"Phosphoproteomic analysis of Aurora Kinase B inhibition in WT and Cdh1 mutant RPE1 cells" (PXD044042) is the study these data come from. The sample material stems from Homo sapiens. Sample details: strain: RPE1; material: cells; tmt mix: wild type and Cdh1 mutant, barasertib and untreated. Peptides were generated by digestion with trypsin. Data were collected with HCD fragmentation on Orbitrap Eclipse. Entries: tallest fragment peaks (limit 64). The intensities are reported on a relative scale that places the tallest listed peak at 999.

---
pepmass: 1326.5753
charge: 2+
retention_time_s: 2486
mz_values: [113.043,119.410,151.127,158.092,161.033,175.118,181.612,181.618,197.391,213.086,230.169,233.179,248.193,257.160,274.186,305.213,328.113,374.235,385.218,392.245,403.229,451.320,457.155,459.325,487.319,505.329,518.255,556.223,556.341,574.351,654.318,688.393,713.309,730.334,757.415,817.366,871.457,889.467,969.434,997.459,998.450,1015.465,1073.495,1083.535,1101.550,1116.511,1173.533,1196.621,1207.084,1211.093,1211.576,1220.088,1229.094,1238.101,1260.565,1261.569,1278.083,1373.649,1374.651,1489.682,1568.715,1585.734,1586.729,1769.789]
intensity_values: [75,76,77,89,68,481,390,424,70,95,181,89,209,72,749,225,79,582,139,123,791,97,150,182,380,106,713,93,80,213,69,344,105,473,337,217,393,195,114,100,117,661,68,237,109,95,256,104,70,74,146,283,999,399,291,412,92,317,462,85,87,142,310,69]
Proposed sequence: (+304.21)-SLS(+79.97)NS(+79.97)NPDISGTPTSPDDEVR (0.80) or (+304.21)-S(+79.97)LSNS(+79.97)NPDISGTPTSPDDEVR (0.20)
The doubt is over which residue is modified.
Source protein: Dedicator of cytokinesis protein 7 (DOCK7, Q96N67); Neutral mass: 2651.136 Da
Fragment ions (first sequence): 403.23 (y3) | 274.19 (y2) | 518.26 (y4) | 1015.47 (y9) | 175.12 (y1) | 730.33 (y6) | 1374.65 (y13 M+1) | 1261.57 (y12 M+1) | 487.32 (b2-H2O) | 688.39 (b4-H3PO4) | 1373.65 (y13) | 1260.57 (y12) | 1173.53 (y11) | 305.21 (whole tag) | 817.37 (y7) | 574.35 (b3-H3PO4) | 457.16 (int(PDDE)) | 1585.73 (y15) | 385.22 (y3-H2O) | 392.25 (b1) | 969.43 (b6-H3PO4) | 505.33 (b2) | 713.31 (y6-NH3) | 997.46 (y9-H2O) | 1116.51 (y10) | 213.09 (int(PD)) | 556.22 (int(PDDEV)) | 158.09 (y1-NH3) | 1568.72 (y15-NH3) | 328.11 (int(PDD)) | 257.16 (y2-NH3) | 654.32 (b3-H2O)